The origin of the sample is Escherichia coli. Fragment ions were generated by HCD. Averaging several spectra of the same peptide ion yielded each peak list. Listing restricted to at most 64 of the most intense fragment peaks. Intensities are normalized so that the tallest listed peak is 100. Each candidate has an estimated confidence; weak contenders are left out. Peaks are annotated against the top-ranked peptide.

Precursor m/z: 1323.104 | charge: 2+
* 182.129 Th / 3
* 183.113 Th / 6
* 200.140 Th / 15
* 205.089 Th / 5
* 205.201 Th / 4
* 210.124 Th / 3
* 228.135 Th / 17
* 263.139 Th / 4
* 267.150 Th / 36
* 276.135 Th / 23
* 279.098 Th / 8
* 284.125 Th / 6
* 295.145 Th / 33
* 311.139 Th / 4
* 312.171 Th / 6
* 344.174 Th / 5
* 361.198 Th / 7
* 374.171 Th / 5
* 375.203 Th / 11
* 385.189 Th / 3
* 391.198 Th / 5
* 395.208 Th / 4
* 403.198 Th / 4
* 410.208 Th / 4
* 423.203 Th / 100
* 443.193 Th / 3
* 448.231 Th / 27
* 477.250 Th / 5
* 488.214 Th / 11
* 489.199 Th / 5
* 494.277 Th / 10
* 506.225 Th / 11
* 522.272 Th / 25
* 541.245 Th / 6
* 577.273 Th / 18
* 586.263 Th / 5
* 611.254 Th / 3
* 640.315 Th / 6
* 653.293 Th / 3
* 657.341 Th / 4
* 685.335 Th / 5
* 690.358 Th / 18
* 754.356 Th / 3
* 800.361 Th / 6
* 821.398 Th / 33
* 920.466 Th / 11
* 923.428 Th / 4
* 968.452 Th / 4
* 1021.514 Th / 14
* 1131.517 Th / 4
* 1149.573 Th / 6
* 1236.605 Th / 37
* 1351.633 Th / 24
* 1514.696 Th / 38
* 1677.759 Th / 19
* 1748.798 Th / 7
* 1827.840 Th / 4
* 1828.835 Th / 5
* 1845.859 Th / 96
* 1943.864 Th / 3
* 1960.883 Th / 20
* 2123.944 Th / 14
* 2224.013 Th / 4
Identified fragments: 200.140 int. QV-CO; 228.135 int. QV; 263.139 int. VY; 267.150 a2+; 276.135 int. FQ; 279.098 int. YD; 284.125 int. DPA; 295.145 b2+; 344.174 y2-NH3+; 361.198 y2+; 374.171 int. MLE; 375.203 int. FQV; 391.198 int. QVY; 395.208 a3+; 423.203 b3+; 448.231 y3+; 494.277 a4+; 506.225 int. QVYD; 522.272 b4+; 577.273 y4+; 657.341 a5+; 685.335 b5+; 690.358 y5+; 800.361 b6+; 821.398 y6+; 920.466 y7+; 923.428 y15++; 968.452 b8+; 1021.514 y8+; 1131.517 b9+; 1149.573 y9+; 1236.605 y10+; 1351.633 y11+; 1514.696 y12+; 1677.759 y13+; 1748.798 y14+; 1827.840 y15-H2O+; 1828.835 y15-NH3+; 1845.859 y15+; 1943.864 y16-NH3+; 1960.883 y16+; 2123.944 y17+
Possible peptides:
  FFQVYDPAYYDSQTVMLESWR | high, 99%
PTMs: none
Chemical formula: C124H169N27O36S
Matched intensity: 89%
Bonds covered: 18 of 20
Order not fixed by the main ion series: W20-R21